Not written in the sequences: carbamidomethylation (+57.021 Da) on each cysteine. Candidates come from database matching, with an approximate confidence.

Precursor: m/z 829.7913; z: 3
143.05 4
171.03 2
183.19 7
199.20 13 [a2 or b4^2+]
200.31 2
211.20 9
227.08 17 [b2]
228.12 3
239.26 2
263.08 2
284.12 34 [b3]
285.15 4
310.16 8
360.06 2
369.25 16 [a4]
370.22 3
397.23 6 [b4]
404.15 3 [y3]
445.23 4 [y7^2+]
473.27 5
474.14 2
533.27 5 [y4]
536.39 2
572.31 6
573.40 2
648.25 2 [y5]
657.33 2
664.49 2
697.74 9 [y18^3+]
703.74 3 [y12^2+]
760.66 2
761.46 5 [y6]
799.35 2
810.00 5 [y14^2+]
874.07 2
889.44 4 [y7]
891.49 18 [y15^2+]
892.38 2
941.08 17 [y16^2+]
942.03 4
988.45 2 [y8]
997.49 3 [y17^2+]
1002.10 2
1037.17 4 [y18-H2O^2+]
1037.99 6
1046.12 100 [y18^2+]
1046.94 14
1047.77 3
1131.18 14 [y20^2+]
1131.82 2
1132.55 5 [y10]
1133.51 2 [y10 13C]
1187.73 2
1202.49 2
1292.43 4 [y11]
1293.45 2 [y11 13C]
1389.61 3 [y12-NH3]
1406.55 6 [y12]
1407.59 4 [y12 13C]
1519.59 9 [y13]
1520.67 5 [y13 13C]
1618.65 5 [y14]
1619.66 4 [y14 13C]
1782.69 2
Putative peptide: ILGIPLVYVLNCSGVKLDEQEK
Assignment confidence: 99%
Lower-ranked matches: none close
Modified residues: only the fixed ones | Precursor error: +2.7 ppm | Share of listed intensity explained: 76% | Protein match: Glutaconyl-CoA decarboxylase subunit alpha (gcdA, D6GTN3) | Residues: 138-159 | Order taken from the database: S13-G14, Q20-K22

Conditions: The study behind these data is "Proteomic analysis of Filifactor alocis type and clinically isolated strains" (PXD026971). Biological source: Filifactor alocis. Sample conditions: material: cells; medium: fastidious anaerobe agar; time: 3 days; extract: tryptic digest (PreOmics iST). Digestion of the proteins employed trypsin. MS instrument: Orbitrap Fusion | fragmentation: HCD. Fragment m/z values are accurate only to about 0.5.